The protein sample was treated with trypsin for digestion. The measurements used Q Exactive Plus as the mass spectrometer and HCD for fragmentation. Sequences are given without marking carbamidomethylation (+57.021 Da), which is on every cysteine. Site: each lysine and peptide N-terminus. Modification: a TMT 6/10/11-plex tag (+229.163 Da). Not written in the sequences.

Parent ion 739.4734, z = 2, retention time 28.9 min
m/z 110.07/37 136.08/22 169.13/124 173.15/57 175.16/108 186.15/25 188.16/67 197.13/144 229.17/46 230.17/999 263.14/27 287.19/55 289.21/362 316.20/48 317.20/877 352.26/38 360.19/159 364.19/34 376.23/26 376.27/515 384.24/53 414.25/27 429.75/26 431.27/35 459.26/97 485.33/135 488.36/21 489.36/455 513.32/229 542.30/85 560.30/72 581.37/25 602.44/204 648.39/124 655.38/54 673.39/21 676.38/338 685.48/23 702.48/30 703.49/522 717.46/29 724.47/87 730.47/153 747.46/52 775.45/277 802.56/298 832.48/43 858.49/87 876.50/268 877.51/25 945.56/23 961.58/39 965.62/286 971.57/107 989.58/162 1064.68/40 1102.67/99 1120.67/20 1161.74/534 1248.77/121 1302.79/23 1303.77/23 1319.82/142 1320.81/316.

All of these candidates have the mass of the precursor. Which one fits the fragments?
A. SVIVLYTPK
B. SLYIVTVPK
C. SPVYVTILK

C, i.e. SPVYVTILK. Matched b and y ions by option: 5 for A, 5 for B and 17 for C.

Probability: 99%
Labelled peaks: 136.08: imm. Y; 169.13: internal PV-CO; 197.13: internal PV; 230.17: intact tag; 263.14: internal VY; 289.21: a1; 317.20: b1; 360.19: internal PVY; 364.19: internal YVT; 376.27: y1; 414.25: b2; 459.26: internal PVYV; 485.33: a3; 489.36: y2; 513.32: b3; 560.30: internal PVYVT; 581.37: y8^2; 602.44: y3; 648.39: a4; 673.39: internal PVYVTI; 676.38: b4; 685.48: y4-H2O; 703.49: y4; 730.47: parent-H2O^2; 747.46: a5; 775.45: b5; 802.56: y5; 858.49: b6-H2O; 876.50: b6; 961.58: a7; 965.62: y6; 971.57: b7-H2O; 989.58: b7; 1064.68: y7; 1102.67: b8; 1161.74: y8